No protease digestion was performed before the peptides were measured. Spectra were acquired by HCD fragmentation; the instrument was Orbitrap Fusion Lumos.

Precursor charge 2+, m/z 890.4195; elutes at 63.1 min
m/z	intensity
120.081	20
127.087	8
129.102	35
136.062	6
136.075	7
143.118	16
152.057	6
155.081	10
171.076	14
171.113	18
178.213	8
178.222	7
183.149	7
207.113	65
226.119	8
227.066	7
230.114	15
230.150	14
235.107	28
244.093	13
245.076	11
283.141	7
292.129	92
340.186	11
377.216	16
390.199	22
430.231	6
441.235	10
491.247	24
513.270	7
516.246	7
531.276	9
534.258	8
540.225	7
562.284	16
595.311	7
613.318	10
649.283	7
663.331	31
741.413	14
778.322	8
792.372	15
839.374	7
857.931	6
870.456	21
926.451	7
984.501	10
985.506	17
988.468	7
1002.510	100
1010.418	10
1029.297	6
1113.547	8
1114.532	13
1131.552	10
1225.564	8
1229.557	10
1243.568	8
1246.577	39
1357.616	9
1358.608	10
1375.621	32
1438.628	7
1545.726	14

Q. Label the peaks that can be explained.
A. 120.081 is immonium F, 143.118 is internal GL-CO, 171.113 is internal GL, 207.113 is a2, 230.150 is internal TK, 235.107 is b2, 244.093 is y2-H2O, 245.076 is y2-NH3, 292.129 is b3, 340.186 is internal EPL, 390.199 is y3, 430.231 is internal ATKE, 441.235 is internal PLET, 491.247 is y4, 516.246 is b5-H2O, 534.258 is b5, 562.284 is y5, 613.318 is internal PLETAT, 649.283 is b6, 663.331 is y6, 778.322 is b7, 792.372 is y7, 984.501 is y9-H2O, 988.468 is b9, 1002.510 is y9, 1113.547 is y10-H2O, 1114.532 is y10-NH3, 1131.552 is y10, 1229.557 is y11-NH3, 1246.577 is y11, 1357.616 is y12-H2O, 1358.608 is y12-H2O+i, 1375.621 is y12, 1545.726 is y14

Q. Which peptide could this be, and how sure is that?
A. SFGLEDEPLETATKEN (prob. 99%)

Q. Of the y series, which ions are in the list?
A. y3, y4, y5, y6, y7, y9, y10, y11, y12 and y14.

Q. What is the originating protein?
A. Erlin-2 (ERLIN2, O94905), residues 324 to 339.

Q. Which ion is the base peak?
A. Assignment for m/z 1002.510: y9, i.e. the last 9 residues (PLETATKEN), charge 1+.

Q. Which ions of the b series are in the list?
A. b2, b3, b5, b6, b7 and b9.